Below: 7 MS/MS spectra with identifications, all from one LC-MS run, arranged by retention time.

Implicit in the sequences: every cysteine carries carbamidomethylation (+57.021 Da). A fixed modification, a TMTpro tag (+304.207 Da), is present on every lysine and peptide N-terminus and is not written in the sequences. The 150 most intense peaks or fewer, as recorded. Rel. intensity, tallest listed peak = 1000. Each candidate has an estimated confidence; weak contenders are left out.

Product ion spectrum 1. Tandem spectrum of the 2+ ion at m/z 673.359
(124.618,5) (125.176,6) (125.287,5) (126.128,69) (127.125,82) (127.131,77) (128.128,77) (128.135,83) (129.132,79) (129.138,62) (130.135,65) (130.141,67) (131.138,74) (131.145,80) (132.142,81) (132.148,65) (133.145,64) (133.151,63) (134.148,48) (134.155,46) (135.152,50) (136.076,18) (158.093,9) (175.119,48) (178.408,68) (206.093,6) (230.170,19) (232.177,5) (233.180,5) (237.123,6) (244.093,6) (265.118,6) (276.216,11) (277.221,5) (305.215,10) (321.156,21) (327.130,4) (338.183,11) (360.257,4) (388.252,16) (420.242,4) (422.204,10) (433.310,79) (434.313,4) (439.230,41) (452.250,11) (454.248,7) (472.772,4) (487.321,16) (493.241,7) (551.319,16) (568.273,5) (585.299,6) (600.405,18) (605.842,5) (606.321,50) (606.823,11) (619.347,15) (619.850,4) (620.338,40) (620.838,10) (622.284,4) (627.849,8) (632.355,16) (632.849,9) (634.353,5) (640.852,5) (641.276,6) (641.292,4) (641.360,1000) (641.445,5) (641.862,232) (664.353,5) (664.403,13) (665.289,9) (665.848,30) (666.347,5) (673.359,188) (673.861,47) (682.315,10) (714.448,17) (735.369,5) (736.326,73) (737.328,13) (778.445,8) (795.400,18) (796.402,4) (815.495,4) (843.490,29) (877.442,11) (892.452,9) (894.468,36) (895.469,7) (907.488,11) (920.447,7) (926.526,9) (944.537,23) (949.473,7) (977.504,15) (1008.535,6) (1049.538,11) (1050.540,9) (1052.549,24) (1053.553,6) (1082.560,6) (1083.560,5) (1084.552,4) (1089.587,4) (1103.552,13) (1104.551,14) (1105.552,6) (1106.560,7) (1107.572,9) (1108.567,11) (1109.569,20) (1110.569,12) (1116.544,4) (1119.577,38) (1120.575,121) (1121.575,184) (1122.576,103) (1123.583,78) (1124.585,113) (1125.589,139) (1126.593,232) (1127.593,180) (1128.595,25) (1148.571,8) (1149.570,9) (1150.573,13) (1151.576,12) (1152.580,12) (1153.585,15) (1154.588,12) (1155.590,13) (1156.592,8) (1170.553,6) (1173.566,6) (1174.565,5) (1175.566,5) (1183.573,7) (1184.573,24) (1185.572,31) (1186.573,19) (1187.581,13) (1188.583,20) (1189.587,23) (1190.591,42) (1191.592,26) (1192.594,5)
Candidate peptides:
1. M(+15.99)VLNETYR	90%
Source protein: CCR4-NOT transcription complex subunit 1 (CNOT1, A5YKK6)
Position in protein: 1164-1171
Order not shown by the fragments: none
What each peak is:
126.128 → tag reporter
127.125 → tag reporter
127.131 → tag reporter
128.128 → tag reporter
128.135 → tag reporter
129.132 → tag reporter
129.138 → tag reporter
130.135 → tag reporter
130.141 → tag reporter
131.138 → tag reporter
131.145 → tag reporter
132.142 → tag reporter
132.148 → tag reporter
133.145 → tag reporter
133.151 → tag reporter
134.148 → tag reporter
134.155 → tag reporter
135.152 → tag reporter
136.076 → imm. Y
158.093 → y1-NH3
175.119 → y1
305.215 → intact tag
321.156 → y2-NH3
338.183 → y2
422.204 → y3-NH3
439.230 → y3
452.250 → b1
487.321 → b2-CH4SO
551.319 → b2
568.273 → y4
600.405 → b3-CH4SO
641.360 → prec-CH4SO 2+
641.862 → prec-CH4SO 2+ isotope
664.353 → prec-H2O 2+
664.403 → b3
665.289 → y5-NH3
673.359 → prec 2+
673.861 → prec 2+ isotope
682.315 → y5
714.448 → b4-CH4SO
778.445 → b4
795.400 → y6
796.402 → y6 isotope
843.490 → b5-CH4SO
877.442 → y7-NH3
894.468 → y7
895.469 → y7 isotope
907.488 → b5
944.537 → b6-CH4SO
1008.535 → b6
1153.585 → b7-H2O
1154.588 → b7-H2O isotope
1155.590 → b7-H2O 2nd isotope
1156.592 → b7-H2O 3rd isotope

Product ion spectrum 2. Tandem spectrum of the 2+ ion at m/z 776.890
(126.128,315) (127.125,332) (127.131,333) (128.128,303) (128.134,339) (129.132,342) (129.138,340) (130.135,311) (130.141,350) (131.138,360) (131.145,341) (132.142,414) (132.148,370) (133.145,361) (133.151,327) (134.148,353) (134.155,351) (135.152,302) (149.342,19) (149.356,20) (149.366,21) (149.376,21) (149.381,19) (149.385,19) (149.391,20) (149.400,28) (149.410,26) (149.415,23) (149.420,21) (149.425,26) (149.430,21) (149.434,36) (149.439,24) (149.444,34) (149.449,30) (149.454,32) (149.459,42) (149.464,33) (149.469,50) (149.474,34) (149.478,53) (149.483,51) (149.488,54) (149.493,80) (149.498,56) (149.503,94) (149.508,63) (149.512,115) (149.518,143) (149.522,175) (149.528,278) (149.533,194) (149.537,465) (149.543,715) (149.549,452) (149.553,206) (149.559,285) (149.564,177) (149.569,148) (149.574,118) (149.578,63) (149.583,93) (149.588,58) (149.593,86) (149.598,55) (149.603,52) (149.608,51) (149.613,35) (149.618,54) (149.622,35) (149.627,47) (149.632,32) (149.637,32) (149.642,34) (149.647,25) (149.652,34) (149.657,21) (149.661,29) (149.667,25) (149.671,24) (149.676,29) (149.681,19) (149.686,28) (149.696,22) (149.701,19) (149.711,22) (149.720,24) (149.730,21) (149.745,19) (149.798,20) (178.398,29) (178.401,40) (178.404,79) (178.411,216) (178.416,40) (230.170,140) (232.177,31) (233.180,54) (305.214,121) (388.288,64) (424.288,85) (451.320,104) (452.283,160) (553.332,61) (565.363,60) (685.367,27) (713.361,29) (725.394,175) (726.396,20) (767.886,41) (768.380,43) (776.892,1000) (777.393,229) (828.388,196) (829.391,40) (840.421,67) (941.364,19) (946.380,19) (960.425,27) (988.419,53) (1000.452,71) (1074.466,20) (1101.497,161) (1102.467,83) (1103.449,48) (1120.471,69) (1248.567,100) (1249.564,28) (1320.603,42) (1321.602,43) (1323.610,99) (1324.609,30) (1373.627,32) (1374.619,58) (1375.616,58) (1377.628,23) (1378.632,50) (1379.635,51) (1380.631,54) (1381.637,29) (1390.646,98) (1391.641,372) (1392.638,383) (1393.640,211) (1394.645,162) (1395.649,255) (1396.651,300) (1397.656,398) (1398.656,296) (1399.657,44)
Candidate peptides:
1. FTCDCNK	90%
Source protein: Protein jagged-1 (JAG1, P78504)
Position in protein: 613-619
Order not shown by the fragments: none
What each peak is:
126.128 → tag reporter
127.125 → tag reporter
127.131 → tag reporter
128.128 → tag reporter
128.134 → tag reporter
129.132 → tag reporter
129.138 → tag reporter
130.135 → tag reporter
130.141 → tag reporter
131.138 → tag reporter
131.145 → tag reporter
132.142 → tag reporter
132.148 → tag reporter
133.145 → tag reporter
133.151 → tag reporter
134.148 → tag reporter
134.155 → tag reporter
135.152 → tag reporter
305.214 → intact tag
424.288 → a1
451.320 → y1
452.283 → b1
553.332 → b2
565.363 → y2
685.367 → a3
713.361 → b3
725.394 → y3
726.396 → y3 isotope
767.886 → prec-H2O 2+
768.380 → prec-NH3 2+
776.892 → prec 2+
777.393 → prec 2+ isotope
828.388 → b4
829.391 → b4 isotope
840.421 → y4
960.425 → a5
988.419 → b5
1000.452 → y5
1074.466 → a6
1101.497 → y6
1102.467 → b6

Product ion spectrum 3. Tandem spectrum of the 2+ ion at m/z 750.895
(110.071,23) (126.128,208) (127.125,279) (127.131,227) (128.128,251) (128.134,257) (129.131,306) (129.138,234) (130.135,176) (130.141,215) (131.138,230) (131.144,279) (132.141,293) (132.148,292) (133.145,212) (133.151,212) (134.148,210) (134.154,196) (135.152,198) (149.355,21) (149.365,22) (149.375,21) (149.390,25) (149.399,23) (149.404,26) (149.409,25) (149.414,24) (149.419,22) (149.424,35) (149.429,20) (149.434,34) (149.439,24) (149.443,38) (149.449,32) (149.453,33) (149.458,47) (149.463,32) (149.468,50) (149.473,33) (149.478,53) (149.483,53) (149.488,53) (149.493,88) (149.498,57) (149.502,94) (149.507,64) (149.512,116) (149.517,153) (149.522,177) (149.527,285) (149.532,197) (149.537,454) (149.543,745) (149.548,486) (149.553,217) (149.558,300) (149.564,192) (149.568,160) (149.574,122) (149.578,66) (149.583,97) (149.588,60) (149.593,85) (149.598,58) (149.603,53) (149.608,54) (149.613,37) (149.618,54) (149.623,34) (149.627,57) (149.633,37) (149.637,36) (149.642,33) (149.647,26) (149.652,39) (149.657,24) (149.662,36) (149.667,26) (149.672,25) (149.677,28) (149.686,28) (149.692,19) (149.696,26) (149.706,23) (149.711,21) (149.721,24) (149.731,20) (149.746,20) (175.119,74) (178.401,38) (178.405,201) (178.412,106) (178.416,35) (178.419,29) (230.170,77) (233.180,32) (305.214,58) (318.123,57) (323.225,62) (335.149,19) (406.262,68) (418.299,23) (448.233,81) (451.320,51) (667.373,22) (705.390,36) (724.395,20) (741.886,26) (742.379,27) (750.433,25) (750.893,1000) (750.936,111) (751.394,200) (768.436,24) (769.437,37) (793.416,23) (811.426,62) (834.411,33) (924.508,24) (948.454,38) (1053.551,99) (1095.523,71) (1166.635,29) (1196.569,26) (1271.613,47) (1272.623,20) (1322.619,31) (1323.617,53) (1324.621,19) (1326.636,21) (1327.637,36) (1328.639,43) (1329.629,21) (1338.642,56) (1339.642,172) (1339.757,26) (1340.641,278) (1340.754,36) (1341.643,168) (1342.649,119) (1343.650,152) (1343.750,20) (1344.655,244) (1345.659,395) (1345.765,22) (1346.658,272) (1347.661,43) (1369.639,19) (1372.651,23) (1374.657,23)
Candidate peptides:
1. TFNGSIELCR	90%
Source protein: Rho guanine nucleotide exchange factor 2 (ARHGEF2, Q92974)
Position in protein: 707-716
Order not shown by the fragments: none
What each peak is:
126.128 → tag reporter
127.125 → tag reporter
127.131 → tag reporter
128.128 → tag reporter
128.134 → tag reporter
129.131 → tag reporter
129.138 → tag reporter
130.135 → tag reporter
130.141 → tag reporter
131.138 → tag reporter
131.144 → tag reporter
132.141 → tag reporter
132.148 → tag reporter
133.145 → tag reporter
133.151 → tag reporter
134.148 → tag reporter
134.154 → tag reporter
135.152 → tag reporter
175.119 → y1
305.214 → intact tag
318.123 → y2-NH3
335.149 → y2
406.262 → b1
448.233 → y3
667.373 → b3
724.395 → b4
741.886 → prec-H2O 2+
742.379 → prec-NH3 2+
750.893 → prec 2+
751.394 → prec 2+ isotope
793.416 → b5-H2O
811.426 → b5
834.411 → y7
924.508 → b6
948.454 → y8
1053.551 → b7
1095.523 → y9
1166.635 → b8

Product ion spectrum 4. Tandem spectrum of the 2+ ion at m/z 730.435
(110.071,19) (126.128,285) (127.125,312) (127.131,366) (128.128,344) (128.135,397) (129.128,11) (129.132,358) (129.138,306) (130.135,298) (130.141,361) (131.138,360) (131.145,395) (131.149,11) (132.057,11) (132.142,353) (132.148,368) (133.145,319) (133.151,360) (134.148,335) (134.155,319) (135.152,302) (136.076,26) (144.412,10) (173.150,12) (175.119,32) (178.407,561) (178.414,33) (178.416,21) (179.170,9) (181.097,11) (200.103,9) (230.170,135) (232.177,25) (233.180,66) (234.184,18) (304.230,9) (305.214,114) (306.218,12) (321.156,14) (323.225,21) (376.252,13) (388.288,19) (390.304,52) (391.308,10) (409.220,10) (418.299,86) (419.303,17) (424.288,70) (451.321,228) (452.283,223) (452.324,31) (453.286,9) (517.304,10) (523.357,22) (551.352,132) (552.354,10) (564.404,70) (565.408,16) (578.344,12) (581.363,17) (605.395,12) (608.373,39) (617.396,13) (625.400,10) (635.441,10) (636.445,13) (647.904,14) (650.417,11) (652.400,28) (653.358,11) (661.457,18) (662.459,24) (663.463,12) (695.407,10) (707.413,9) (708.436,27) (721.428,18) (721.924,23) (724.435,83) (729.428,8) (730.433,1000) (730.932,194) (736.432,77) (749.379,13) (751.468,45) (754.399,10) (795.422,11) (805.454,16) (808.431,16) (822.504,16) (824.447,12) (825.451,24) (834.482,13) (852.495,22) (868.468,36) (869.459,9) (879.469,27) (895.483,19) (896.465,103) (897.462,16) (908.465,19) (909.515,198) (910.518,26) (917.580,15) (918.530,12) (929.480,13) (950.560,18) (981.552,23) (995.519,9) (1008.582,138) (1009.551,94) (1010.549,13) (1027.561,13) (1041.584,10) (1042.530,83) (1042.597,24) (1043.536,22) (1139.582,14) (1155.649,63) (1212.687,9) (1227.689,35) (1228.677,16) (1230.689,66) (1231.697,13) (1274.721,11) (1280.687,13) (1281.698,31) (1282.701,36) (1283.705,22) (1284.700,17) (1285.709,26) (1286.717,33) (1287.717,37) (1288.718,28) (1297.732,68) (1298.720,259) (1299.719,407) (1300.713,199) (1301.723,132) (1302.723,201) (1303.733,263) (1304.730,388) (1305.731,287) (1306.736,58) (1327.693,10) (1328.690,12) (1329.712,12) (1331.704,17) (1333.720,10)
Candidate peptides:
1. FVGQCIK	99%
Source protein: Box C/D snoRNA protein 1 (ZNHIT6, Q9NWK9)
Position in protein: 167-173
Order not shown by the fragments: none
What each peak is:
126.128 → tag reporter
127.125 → tag reporter
127.131 → tag reporter
128.128 → tag reporter
128.135 → tag reporter
129.128 → tag reporter
129.132 → tag reporter
129.138 → tag reporter
130.135 → tag reporter
130.141 → tag reporter
131.138 → tag reporter
131.145 → tag reporter
131.149 → tag reporter
132.142 → tag reporter
132.148 → tag reporter
133.145 → tag reporter
133.151 → tag reporter
134.148 → tag reporter
134.155 → tag reporter
135.152 → tag reporter
305.214 → intact tag
306.218 → intact tag isotope
424.288 → a1
451.321 → y1
452.283 → b1
452.324 → y1 isotope
453.286 → b1 isotope
523.357 → a2
551.352 → b2
552.354 → b2 isotope
564.404 → y2
565.408 → y2 isotope
608.373 → b3
707.413 → y3-NH3
708.436 → a4
721.428 → prec-H2O 2+
721.924 → prec-NH3 2+
724.435 → y3
730.433 → prec 2+
730.932 → prec 2+ isotope
736.432 → b4
834.482 → y4-H2O
852.495 → y4
868.468 → a5
896.465 → b5
897.462 → b5 isotope
909.515 → y5
910.518 → y5 isotope
981.552 → a6
1008.582 → y6
1009.551 → b6
1010.549 → b6 isotope

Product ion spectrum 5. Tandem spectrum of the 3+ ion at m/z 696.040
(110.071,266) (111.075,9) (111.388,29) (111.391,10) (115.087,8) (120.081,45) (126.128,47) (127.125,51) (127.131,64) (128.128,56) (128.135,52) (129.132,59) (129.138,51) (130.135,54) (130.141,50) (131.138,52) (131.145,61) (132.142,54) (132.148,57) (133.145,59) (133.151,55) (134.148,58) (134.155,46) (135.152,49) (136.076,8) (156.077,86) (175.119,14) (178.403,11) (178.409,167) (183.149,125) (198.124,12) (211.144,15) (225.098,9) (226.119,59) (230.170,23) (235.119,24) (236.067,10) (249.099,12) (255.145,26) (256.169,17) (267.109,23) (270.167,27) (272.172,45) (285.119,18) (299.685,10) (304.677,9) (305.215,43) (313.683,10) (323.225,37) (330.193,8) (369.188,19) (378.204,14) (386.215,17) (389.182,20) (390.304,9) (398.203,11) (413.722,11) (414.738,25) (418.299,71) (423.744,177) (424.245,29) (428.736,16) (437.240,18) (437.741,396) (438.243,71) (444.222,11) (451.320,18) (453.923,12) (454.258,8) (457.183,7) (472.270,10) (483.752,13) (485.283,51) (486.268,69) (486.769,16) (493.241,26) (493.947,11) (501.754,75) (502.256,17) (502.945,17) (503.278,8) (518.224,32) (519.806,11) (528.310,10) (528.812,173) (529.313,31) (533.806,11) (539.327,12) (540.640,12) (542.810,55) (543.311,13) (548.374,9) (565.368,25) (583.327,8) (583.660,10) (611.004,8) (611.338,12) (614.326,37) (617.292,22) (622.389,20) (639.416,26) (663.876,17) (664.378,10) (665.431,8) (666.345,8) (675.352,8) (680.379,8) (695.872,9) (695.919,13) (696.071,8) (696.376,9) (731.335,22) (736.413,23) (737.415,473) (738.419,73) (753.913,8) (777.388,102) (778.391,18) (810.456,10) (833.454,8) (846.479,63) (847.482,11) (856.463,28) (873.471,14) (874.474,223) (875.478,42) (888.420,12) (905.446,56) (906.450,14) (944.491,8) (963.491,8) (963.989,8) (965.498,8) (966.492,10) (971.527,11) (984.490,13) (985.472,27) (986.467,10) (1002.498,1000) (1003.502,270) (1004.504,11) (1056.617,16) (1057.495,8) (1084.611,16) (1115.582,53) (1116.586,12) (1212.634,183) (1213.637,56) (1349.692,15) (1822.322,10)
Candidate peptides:
1. IFGDHPIPQYEVNPR	99%
Source protein: HAUS augmin-like complex subunit 1 (HAUS1, Q96CS2)
Position in protein: 18-32
Order not shown by the fragments: none
What each peak is:
110.071 → imm. H
111.075 → imm. H isotope
120.081 → imm. F
126.128 → tag reporter
127.125 → tag reporter
127.131 → tag reporter
128.128 → tag reporter
128.135 → tag reporter
129.132 → tag reporter
129.138 → tag reporter
130.135 → tag reporter
130.141 → tag reporter
131.138 → tag reporter
131.145 → tag reporter
132.142 → tag reporter
132.148 → tag reporter
133.145 → tag reporter
133.151 → tag reporter
134.148 → tag reporter
134.155 → tag reporter
135.152 → tag reporter
136.076 → imm. Y
175.119 → y1
183.149 → internal-PI-CO
198.124 → internal-PQ-CO
211.144 → internal-PI
226.119 → internal-PQ
235.119 → internal-HP
255.145 → y2-NH3
272.172 → y2
305.215 → intact tag
369.188 → y3-NH3
386.215 → y3
389.182 → internal-PQY
390.304 → a1
418.299 → b1
428.736 → b5-H2O 2+
437.741 → b5 2+
438.243 → b5 2+ isotope
444.222 → y7-H2O 2+
457.183 → internal-FGDH
485.283 → y4
486.268 → b6 2+
486.769 → b6 2+ isotope
493.241 → y8-NH3 2+
501.754 → y8 2+
502.256 → y8 2+ isotope
518.224 → internal-PQYE
533.806 → b7-H2O 2+
542.810 → b7 2+
543.311 → b7 2+ isotope
565.368 → b2
614.326 → y5
617.292 → internal-PQYEV
622.389 → b3
666.345 → y11-H2O 2+
675.352 → y11 2+
731.335 → internal-PQYEVN
737.415 → b4
738.419 → b4 isotope
777.388 → y6
778.391 → y6 isotope
846.479 → a5
847.482 → a5 isotope
856.463 → b5-H2O
874.474 → b5
875.478 → b5 isotope
888.420 → y7-NH3
905.446 → y7
906.450 → y7 isotope
971.527 → b6
984.490 → y8-H2O
985.472 → y8-NH3
986.467 → y8-NH3 isotope
1002.498 → y8
1003.502 → y8 isotope
1004.504 → y8 2nd isotope
1056.617 → a7
1084.611 → b7
1115.582 → y9
1116.586 → y9 isotope
1212.634 → y10
1213.637 → y10 isotope
1349.692 → y11

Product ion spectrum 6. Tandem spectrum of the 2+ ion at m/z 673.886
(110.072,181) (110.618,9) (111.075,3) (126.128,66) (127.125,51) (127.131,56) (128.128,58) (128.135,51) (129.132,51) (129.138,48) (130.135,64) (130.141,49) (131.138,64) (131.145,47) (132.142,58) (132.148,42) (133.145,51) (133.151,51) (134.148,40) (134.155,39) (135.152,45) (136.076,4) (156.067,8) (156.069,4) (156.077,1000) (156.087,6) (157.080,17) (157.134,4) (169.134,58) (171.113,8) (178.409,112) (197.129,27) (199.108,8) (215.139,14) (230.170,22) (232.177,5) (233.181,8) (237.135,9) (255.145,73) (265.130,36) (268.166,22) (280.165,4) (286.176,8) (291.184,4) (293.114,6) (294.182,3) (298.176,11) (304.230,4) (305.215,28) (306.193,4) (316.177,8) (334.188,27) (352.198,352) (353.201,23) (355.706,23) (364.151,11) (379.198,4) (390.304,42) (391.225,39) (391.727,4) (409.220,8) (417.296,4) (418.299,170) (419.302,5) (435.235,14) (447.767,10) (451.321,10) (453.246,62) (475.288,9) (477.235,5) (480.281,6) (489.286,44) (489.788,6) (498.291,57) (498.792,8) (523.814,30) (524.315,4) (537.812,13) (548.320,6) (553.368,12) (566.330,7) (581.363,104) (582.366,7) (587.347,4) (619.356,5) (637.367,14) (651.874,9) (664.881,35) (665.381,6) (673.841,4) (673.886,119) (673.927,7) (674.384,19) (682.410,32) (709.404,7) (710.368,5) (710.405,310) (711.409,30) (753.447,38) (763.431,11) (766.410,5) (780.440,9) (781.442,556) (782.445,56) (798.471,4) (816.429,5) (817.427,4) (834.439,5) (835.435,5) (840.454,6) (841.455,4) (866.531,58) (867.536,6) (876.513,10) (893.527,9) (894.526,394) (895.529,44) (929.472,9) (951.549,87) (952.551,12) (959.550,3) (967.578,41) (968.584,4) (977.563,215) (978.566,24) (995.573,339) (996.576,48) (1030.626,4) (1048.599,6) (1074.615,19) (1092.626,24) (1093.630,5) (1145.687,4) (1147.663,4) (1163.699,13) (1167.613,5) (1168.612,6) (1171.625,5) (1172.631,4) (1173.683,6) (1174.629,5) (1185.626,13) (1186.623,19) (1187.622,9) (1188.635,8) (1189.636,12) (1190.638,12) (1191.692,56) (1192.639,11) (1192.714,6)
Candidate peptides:
1. LYEALTPVH	99%
Source protein: Cleavage and polyadenylation specificity factor subunit 3 (CPSF3, Q9UKF6)
Position in protein: 676-684
Order not shown by the fragments: none
What each peak is:
110.072 → imm. H
111.075 → imm. H isotope
126.128 → tag reporter
127.125 → tag reporter
127.131 → tag reporter
128.128 → tag reporter
128.135 → tag reporter
129.132 → tag reporter
129.138 → tag reporter
130.135 → tag reporter
130.141 → tag reporter
131.138 → tag reporter
131.145 → tag reporter
132.142 → tag reporter
132.148 → tag reporter
133.145 → tag reporter
133.151 → tag reporter
134.148 → tag reporter
134.155 → tag reporter
135.152 → tag reporter
136.076 → imm. Y
156.077 → y1
157.080 → y1 isotope
169.134 → internal-PV-CO
171.113 → internal-TP-CO
197.129 → internal-PV
199.108 → internal-TP
215.139 → internal-LT
237.135 → y2-H2O
255.145 → y2
268.166 → internal-ALT-H2O
280.165 → internal-TPV-H2O
286.176 → internal-ALT
293.114 → internal-YE
298.176 → internal-TPV
305.215 → intact tag
334.188 → y3-H2O
352.198 → y3
353.201 → y3 isotope
364.151 → internal-YEA
390.304 → a1
418.299 → b1
419.302 → b1 isotope
435.235 → y4-H2O
453.246 → y4
477.235 → internal-YEAL
548.320 → y5-H2O
553.368 → a2
566.330 → y5
581.363 → b2
582.366 → b2 isotope
619.356 → y6-H2O
637.367 → y6
664.881 → prec-H2O 2+
665.381 → prec-H2O 2+ isotope
673.886 → prec 2+
674.384 → prec 2+ isotope
682.410 → a3
710.405 → b3
711.409 → b3 isotope
753.447 → a4
763.431 → b4-H2O
766.410 → y7
781.442 → b4
782.445 → b4 isotope
866.531 → a5
867.536 → a5 isotope
876.513 → b5-H2O
894.526 → b5
895.529 → b5 isotope
929.472 → y8
967.578 → a6
968.584 → a6 isotope
977.563 → b6-H2O
978.566 → b6-H2O isotope
995.573 → b6
996.576 → b6 isotope
1074.615 → b7-H2O
1092.626 → b7
1093.630 → b7 isotope
1163.699 → a8
1173.683 → b8-H2O
1191.692 → b8

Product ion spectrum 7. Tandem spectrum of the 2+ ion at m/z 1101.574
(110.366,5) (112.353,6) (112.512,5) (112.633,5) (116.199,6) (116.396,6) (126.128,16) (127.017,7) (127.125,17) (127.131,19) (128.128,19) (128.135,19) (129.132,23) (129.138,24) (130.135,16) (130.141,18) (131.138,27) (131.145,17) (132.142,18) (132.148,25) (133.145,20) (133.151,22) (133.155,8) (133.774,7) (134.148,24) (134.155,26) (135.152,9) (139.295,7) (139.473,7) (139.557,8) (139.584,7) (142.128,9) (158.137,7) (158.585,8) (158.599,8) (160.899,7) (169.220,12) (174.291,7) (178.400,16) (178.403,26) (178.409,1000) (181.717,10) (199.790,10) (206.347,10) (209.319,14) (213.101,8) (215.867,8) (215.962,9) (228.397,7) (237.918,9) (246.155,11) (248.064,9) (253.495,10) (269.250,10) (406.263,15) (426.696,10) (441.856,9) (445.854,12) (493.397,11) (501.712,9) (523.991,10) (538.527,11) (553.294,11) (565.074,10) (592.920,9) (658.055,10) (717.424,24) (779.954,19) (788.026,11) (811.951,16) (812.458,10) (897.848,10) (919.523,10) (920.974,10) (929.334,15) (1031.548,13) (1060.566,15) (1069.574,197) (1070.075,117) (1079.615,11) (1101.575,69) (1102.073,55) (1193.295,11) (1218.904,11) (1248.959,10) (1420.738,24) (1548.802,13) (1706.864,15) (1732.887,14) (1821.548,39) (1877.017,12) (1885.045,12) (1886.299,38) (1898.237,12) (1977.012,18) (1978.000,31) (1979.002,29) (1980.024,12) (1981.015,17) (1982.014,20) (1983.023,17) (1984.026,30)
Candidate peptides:
1. TM(+15.99)TQFLEQGEATLSVAR	90%
Order not shown by the fragments: F5-E7, Q8-E10, A11-V15, A16-R17
What each peak is:
126.128 → tag reporter
127.125 → tag reporter
127.131 → tag reporter
128.128 → tag reporter
128.135 → tag reporter
129.132 → tag reporter
129.138 → tag reporter
130.135 → tag reporter
130.141 → tag reporter
131.138 → tag reporter
131.145 → tag reporter
132.142 → tag reporter
132.148 → tag reporter
133.145 → tag reporter
133.151 → tag reporter
133.155 → tag reporter
134.148 → tag reporter
134.155 → tag reporter
135.152 → tag reporter
246.155 → y2
406.263 → b1
553.294 → b2
717.424 → y7
1031.548 → y10
1069.574 → prec-CH4SO 2+
1070.075 → prec-CH4SO 2+ isotope
1101.575 → prec 2+
1102.073 → prec 2+ isotope
1420.738 → y13
1548.802 → y14
1732.887 → y16-CH4SO

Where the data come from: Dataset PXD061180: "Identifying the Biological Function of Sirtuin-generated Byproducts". The specimen is from Homo sapiens. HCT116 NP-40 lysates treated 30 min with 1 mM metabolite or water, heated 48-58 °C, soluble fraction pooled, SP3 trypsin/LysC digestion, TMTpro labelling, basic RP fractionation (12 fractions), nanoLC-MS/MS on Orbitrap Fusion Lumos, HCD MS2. Sample conditions: strain: HCT116; material: cell lysate; extract: soluble fraction after 48-58 °C heat gradient; multiplexed treatments: water control, O-acetyl-ADP-ribose, ADP-ribose, nicotinamide, NAD, AMP (1 mM each). Peptides were generated by digestion with trypsin. Instrument: Orbitrap Fusion Lumos, HCD.